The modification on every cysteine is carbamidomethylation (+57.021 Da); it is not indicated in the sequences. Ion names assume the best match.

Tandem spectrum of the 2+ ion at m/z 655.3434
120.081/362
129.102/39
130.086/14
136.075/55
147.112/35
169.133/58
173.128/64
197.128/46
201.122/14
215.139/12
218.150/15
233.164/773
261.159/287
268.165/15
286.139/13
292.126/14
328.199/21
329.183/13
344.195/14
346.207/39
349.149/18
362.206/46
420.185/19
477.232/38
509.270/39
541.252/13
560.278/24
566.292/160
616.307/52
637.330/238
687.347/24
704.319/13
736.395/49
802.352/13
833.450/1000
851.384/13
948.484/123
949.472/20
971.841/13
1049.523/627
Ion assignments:
imm F 120.081
y1-H2O 129.102
y1-NH3 130.086
imm Y 136.075
y1 147.112
int. PV-CO 169.133
int. PV 197.128
y2-NH3 201.122
int. IT 215.139
y2 218.150
a2 233.164
b2 261.159
int. PVA 268.165
int. YQ 292.126
y3-H2O 328.199
y3-NH3 329.183
b3-H2O 344.195
y3 346.207
int. GYQ 349.149
b3 362.206
int. AGYQ 420.185
b4 477.232
y4 509.270
y5 566.292
int. PVAGYQ 616.307
y6 637.330
y7 736.395
y8 833.450
y9 948.484
y10 1049.523
Suggested sequence: FITDPVAGYQAK
Match confidence: near certain, 99%
Modifications: none; Calculated monoisotopic mass: 1308.6714 Da; Mass error: +0.6 ppm; Explained intensity: 95%; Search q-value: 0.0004

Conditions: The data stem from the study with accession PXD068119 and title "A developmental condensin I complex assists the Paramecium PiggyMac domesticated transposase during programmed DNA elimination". Sample: Paramecium tetraurelia. For digestion, trypsin was used. Mass spectrometer used: timsTOF Pro 2.